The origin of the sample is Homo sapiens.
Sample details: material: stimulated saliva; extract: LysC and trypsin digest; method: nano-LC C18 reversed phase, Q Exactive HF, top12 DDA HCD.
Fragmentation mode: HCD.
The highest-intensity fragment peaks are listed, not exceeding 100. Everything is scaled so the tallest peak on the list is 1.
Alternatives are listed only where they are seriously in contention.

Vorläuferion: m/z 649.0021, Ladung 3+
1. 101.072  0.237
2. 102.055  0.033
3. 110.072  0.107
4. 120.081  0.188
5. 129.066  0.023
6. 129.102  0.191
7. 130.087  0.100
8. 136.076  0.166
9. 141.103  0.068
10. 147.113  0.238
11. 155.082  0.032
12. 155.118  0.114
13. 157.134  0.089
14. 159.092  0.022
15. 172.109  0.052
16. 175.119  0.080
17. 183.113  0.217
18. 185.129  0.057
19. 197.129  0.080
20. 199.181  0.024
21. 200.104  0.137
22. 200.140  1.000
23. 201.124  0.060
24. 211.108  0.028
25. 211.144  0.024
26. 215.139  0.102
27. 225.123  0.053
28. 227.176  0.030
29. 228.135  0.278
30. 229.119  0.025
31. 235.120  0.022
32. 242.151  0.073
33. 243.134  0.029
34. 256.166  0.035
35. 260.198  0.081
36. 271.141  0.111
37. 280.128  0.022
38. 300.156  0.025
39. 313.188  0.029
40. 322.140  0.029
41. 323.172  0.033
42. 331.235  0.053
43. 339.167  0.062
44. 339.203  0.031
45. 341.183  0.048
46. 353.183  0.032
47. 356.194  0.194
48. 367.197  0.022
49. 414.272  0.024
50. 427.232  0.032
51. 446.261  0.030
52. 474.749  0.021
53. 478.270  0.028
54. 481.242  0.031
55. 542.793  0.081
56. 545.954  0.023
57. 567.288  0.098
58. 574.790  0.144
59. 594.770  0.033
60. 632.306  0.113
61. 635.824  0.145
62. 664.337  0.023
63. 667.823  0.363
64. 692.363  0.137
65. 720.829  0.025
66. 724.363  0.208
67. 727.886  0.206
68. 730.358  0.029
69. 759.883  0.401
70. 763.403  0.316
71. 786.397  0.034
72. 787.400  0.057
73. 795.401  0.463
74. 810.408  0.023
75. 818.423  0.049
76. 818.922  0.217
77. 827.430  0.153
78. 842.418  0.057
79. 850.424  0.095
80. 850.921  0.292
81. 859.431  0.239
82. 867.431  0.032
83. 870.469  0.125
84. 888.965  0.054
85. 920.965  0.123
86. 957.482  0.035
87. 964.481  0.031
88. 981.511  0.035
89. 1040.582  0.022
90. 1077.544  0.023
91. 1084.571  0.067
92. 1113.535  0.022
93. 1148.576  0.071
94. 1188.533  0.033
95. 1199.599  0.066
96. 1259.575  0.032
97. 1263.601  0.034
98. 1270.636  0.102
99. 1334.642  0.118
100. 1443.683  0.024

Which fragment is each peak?
a2+ at 200.140, y15++ at 795.401, y14++ at 759.883, y12++ at 667.823, y15-CH4SO++ at 763.403, y16-NH3++ at 850.921, b2+ at 228.135, y16++ at 859.431, y1+ at 147.113, imm Q at 101.072, y13++ at 724.363, y14-CH4SO++ at 727.886, b3+ at 356.194, y1-H2O+ at 129.102, y16-CH4SO++ at 827.430, y12-CH4SO++ at 635.824, y10++ at 574.790, internal-QA at 200.104, y13-CH4SO++ at 692.363, y12+ at 1334.642, y11++ at 632.306, internal-QAA at 271.141, y12-CH4SO+ at 1270.636, y1-NH3+ at 130.087, y16-H2O++ at 850.424, internal-AI-CO at 157.134, y10-CH4SO++ at 542.793, y2+ at 260.198, internal-LQ at 242.151, y10+ at 1148.576, y10-CH4SO+ at 1084.571, y11-CH4SO+ at 1199.599, b3-NH3+ at 339.167, internal-AI at 185.129, y3+ at 331.235, internal-QA-CO at 172.109, internal-AAI at 256.166, y11+ at 1263.601, y15-H2O++ at 786.397, imm E at 102.055, b4+ at 427.232, b5-NH3+ at 481.242, internal-LQA at 313.188, y4+ at 478.270, b2-NH3+ at 211.108, internal-IAD at 300.156, y4-CH4SO+ at 414.272, y9+ at 1077.544, y6+ at 664.337, y8++ at 474.749

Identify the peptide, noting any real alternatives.
NLQAAIADAEQRGEM(ox)ALK
How sure: 99%

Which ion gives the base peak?
At m/z 200.140: a2+, corresponding to the first 2 residues (NL), charge 1+, minus CO.

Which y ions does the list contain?
y1, y2, y3, y4, y6, y8, y9, y10, y11, y12, y13, y14, y15 and y16.